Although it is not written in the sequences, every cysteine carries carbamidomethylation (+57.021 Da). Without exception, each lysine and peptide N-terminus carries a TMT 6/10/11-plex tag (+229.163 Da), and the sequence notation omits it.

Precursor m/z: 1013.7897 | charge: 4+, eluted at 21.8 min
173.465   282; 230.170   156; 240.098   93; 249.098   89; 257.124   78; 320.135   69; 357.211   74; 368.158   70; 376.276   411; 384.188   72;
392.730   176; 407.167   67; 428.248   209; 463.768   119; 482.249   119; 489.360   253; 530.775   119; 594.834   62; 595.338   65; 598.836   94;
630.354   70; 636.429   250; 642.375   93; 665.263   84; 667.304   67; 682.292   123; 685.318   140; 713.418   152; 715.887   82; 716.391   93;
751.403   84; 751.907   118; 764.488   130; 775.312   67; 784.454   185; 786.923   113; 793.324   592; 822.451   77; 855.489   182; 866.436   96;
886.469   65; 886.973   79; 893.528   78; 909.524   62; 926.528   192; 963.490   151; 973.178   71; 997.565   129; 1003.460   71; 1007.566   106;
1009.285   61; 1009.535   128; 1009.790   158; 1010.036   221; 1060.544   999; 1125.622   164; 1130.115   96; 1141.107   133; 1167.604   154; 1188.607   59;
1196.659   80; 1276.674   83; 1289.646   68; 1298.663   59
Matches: {"KEDSGAAAAGNAAAQPQSEPLKDVTNEASTGK with a sodium ion in place of a proton (+21.982 Da) (unlocalised)": "about even"}
Measured neutral mass: 4051.130 Da
Identified fragments:
173.465   282 (n/a); 230.170   156 (tag ion); 240.098   93 (n/a); 249.098   89 (n/a); 257.124   78 (n/a); 320.135   69 (n/a); 357.211   74 (n/a); 368.158   70 (n/a); 376.276   411 (y1+); 384.188   72 (n/a);
392.730   176 (n/a); 407.167   67 (n/a); 428.248   209 (n/a); 463.768   119 (n/a); 482.249   119 (n/a); 489.360   253 (n/a); 530.775   119 (n/a); 594.834   62 (b8++); 595.338   65 (b8++ 13C); 598.836   94 (n/a);
630.354   70 (b9++); 636.429   250 (n/a); 642.375   93 (n/a); 665.263   84 (n/a); 667.304   67 (n/a); 682.292   123 (n/a); 685.318   140 (n/a); 713.418   152 (n/a); 715.887   82 (b11++); 716.391   93 (b11++ 13C);
751.403   84 (b12++); 751.907   118 (b12++ 13C); 764.488   130 (n/a); 775.312   67 (n/a); 784.454   185 (n/a); 786.923   113 (b13++); 793.324   592 (n/a); 822.451   77 (b14++); 855.489   182 (n/a); 866.436   96 (n/a);
886.469   65 (b15++); 886.973   79 (b15++ 13C); 893.528   78 (n/a); 909.524   62 (y13++); 926.528   192 (n/a); 963.490   151 (n/a); 973.178   71 (b23+++); 997.565   129 (n/a); 1003.460   71 (n/a); 1007.566   106 (n/a);
1009.285   61 (prec-H2O++++); 1009.535   128 (prec-NH3++++); 1009.790   158 (prec-NH3++++ 13C); 1010.036   221 (prec-NH3++++ 13C2); 1060.544   999 (n/a); 1125.622   164 (n/a); 1130.115   96 (n/a); 1141.107   133 (y17++); 1167.604   154 (n/a); 1188.607   59 (n/a);
1196.659   80 (n/a); 1276.674   83 (n/a); 1289.646   68 (n/a); 1298.663   59 (n/a)

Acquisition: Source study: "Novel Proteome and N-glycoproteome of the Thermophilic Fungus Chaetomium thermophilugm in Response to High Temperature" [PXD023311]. This sample is of Thermochaetoides thermophila origin. Experimental condition: strain: CGMCC 3.17990; material: mycelium; medium: CCM medium; time: 3 days growth; temperature: 30, 50 and 55 °C mixed in one TMT set; fraction: 4. Proteins were digested with trypsin. The spectra come from Q Exactive Plus, and fragmentation was by HCD.